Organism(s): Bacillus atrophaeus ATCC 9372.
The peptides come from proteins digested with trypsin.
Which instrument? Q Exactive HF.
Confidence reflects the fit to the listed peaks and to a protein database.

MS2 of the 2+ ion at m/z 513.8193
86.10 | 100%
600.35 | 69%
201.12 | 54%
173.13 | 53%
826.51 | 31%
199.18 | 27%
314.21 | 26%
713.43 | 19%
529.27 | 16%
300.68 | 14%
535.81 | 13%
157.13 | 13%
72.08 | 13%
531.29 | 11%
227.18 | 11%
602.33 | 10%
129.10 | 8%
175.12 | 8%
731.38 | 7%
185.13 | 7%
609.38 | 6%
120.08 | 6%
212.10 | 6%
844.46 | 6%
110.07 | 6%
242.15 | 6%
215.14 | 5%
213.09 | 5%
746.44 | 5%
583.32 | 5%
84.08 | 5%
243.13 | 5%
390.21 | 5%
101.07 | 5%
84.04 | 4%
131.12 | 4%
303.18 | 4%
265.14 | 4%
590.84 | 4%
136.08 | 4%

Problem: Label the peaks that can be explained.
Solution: y1 = 175.12, y3 = 390.21, y5 = 600.35, y5 2+ = 300.68, y6 = 713.43, y7 = 826.51, b2 = 201.12, b3 = 314.21, y5-NH3 = 583.32, a2 = 173.13, int IL-CO = 199.18, int IT = 215.14, int IL = 227.18, imm(V) = 72.08, imm(L/I) = 86.10

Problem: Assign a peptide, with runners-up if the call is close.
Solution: TVILPITNR - 99%

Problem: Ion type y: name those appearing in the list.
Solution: y1, y3, y5, y6 and y7.

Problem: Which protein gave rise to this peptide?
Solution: Valine--tRNA ligase (valS, A0ABN3ZE92), residues 249 to 257.

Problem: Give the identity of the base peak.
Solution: For m/z 86.10, the assignment is imm(L/I): the immonium ion of leucine or isoleucine.

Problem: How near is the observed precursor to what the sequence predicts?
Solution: That is an error of +0.7 ppm, since the calculated m/z is 513.8189.